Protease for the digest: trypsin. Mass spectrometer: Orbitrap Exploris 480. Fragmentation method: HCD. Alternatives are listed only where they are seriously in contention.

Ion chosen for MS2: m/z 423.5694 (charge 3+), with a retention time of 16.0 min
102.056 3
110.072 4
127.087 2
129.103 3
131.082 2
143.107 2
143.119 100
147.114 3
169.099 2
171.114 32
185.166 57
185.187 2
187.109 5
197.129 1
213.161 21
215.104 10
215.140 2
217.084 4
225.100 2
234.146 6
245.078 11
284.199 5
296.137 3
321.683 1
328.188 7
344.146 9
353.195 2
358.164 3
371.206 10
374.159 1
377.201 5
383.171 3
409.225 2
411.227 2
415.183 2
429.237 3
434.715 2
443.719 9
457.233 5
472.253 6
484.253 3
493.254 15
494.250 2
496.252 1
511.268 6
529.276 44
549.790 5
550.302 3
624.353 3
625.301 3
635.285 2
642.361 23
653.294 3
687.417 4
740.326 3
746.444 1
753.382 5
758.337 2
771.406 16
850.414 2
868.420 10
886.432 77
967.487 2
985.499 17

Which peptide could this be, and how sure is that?
AVIVDEIGTHSK
P(correct): 99%
Also possible: none in contention

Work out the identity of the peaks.
- 102.06: immonium E
- 110.07: immonium H
- 129.10: y1-18
- 143.12: a2
- 147.11: y1
- 171.11: b2
- 185.17: VI-28 internal
- 187.11: VD-28 internal
- 213.16: VI internal
- 215.10: VD internal
- 217.08: DE-28 internal
- 225.10: HS internal
- 234.15: y2
- 245.08: DE internal
- 284.20: b3
- 296.14: GTH internal
- 321.68: y6^2
- 328.19: IVD internal
- 344.15: VDE internal
- 353.20: y3-18
- 358.16: DEI internal
- 371.21: y3
- 377.20: y7-18^2
- 383.17: GTHS internal
- 415.18: DEIG internal
- 434.72: y8-18^2
- 443.72: y8^2
- 457.23: IVDE internal
- 472.25: y4
- 484.25: y9-18^2
- 493.25: y9^2
- 511.27: y5-18
- 529.28: y5
- 549.79: y10^2
- 624.35: y6-18
- 642.36: y6
- 771.41: y7
- 868.42: y8-18
- 886.43: y8
- 967.49: y9-18
- 985.50: y9

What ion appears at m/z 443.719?
At m/z 443.719 the ion is y8^2, which denotes the last 8 residues (DEIGTHSK), charge 2+.

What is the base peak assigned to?
At m/z 143.119 the ion is a2, which denotes the first 2 residues (AV), charge 1+, minus CO.

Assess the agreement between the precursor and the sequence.
That is an error of +7.2 ppm, since the calculated m/z is 423.5663.

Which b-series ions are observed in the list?
b2 and b3.